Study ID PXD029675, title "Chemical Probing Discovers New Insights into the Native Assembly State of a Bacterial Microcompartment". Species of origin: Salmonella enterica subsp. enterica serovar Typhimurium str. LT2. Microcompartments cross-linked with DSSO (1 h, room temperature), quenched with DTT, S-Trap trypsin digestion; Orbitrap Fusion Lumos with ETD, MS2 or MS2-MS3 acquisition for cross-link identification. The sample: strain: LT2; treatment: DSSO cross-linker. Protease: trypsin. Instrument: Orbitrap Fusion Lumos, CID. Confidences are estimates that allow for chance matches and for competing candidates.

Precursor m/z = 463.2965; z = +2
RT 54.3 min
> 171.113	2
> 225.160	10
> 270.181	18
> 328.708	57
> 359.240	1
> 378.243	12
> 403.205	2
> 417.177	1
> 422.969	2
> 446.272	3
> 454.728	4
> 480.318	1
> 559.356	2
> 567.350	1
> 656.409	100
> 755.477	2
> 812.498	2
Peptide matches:
1) LGVPLSALR (prob. 99%)
Precursor error: +3.0 ppm; Bond coverage: 6 of 8; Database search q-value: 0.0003; Precursor neutral mass: 924.578 Da; Residues the ladder does not order: A7-R9
What each peak is: 656.409 is y6 | 328.708 is y6(2+) | 270.181 is b3 | 378.243 is y7(2+) | 446.272 is y4 | 171.113 is b2 | 755.477 is y7 | 812.498 is y8 | 559.356 is y5 | 480.318 is b5 | 359.240 is y3 | 567.350 is b6